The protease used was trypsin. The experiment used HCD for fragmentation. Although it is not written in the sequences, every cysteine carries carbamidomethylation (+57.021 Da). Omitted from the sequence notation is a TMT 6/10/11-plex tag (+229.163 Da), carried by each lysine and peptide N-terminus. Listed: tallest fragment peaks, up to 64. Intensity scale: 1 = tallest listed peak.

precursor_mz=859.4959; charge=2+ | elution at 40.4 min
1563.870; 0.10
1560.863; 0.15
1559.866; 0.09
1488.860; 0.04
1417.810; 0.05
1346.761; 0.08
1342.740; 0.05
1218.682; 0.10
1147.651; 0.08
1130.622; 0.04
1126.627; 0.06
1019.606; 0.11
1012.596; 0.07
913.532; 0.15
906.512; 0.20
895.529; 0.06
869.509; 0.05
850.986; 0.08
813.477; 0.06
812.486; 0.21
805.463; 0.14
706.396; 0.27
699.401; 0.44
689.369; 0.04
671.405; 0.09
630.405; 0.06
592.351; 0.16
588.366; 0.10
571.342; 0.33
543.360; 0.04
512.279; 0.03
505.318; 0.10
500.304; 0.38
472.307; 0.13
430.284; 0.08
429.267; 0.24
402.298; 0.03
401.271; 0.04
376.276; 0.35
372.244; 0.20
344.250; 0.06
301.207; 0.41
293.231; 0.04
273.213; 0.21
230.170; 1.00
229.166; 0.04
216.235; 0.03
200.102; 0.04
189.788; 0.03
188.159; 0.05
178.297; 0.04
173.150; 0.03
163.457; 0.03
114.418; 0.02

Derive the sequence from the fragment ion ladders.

The precursor has m/z 859.4959 and charge 2+, which gives a neutral mass of 1716.977 Da.

Beginning at water plus a proton (19.018), read the y ions from the C-terminus:
y1 376.276: +357.258 = K(+229.16)
y2 505.318: +129.042 = E
y3 592.351: +87.033 = S
y4 706.396: +114.045 = N
y5 805.463: +99.067 = V
y6 906.512: +101.049 = T
y7 1019.606: +113.094 = L/I
y8 1147.651: +128.045 = Q
y9 1218.682: +71.031 = A
Spacing between the final y ion and MH+: 499.30 = a gap (could be N + R, after taking off the terminal +229.16, in either order)

b fragments, read from the N-terminus, starting with one proton (1.007):
b1 301.207: +300.200 = A with the terminal +229.16
b2 372.244: +71.037 = A
b3 429.267: +57.023 = G
b4 500.304: +71.037 = A
b5 571.342: +71.038 = A
b6 699.401: +128.059 = Q
b7 812.486: +113.085 = L/I
b8 913.532: +101.046 = T
b9 1012.596: +99.064 = V

Assigned peptide AAGAAQLTVNSEK, theoretical mass 1716.978 Da. Note that the steps do not separate L from I.

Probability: 99%
Fragment matches: {"whole tag": 230.170, "b6": 699.401, "b1": 301.207, "b4": 500.304, "y1": 376.276, "b5": 571.342, "y4": 706.396, "b3": 429.267, "b7": 812.486, "a1": 273.213, "b2": 372.244, "y6": 906.512, "y3": 592.351, "b8": 913.532, "y5": 805.463, "a4": 472.307, "y7": 1019.606, "y2": 505.318, "y9": 1218.682, "a6": 671.405, "p-NH3++": 850.986, "y8": 1147.651, "y11": 1346.761, "b9": 1012.596, "b8-H2O": 895.529, "a2": 344.250, "internal AQ": 200.102, "y8-NH3": 1130.622, "a3": 401.271, "y4-NH3": 689.369}